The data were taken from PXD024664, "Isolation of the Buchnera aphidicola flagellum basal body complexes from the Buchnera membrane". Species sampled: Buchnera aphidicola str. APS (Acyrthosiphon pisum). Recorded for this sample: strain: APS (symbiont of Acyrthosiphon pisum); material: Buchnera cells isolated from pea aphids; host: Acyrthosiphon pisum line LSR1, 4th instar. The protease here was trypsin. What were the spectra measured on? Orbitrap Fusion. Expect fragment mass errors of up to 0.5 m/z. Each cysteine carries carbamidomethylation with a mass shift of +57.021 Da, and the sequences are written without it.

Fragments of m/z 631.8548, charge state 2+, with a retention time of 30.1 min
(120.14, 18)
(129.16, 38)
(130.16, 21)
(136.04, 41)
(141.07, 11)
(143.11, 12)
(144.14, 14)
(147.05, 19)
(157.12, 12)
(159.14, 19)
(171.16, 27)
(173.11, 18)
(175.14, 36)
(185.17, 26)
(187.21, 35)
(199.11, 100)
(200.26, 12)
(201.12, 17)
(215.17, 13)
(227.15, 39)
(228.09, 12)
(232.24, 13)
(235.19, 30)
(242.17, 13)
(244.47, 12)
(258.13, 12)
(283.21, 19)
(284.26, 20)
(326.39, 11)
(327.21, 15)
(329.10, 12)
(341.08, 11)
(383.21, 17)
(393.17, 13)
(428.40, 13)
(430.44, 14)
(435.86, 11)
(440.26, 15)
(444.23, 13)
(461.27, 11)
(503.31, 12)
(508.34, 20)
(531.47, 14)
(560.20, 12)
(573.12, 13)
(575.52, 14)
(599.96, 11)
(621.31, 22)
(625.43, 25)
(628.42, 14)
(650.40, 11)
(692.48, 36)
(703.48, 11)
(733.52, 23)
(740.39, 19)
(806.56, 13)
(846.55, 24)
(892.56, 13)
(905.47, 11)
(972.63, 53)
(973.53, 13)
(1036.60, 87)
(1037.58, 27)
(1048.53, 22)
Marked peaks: 147.05 = y1; 393.17 = y3; 508.34 = y4; 621.31 = y5; 692.48 = y6; 892.56 = y8; 1036.60 = y10; 575.52 = y11(2+); 227.15 = b2; 284.26 = b3; 129.16 = y1-H2O; 440.26 = b5-H2O; 199.11 = a2; 430.44 = a5; 1037.58 = y10 iso1
Sequence: IIGSSIAIDM(ox)VK, 0.99
Modified residues: oxidation on M10
Formula: C55H99N13O18S
Precursor mass error: -0.1 ppm
Protein: 5,10-methylenetetrahydrofolate reductase (metF, P57154)
Residues whose order the peaks leave open: S5-I6, M10-V11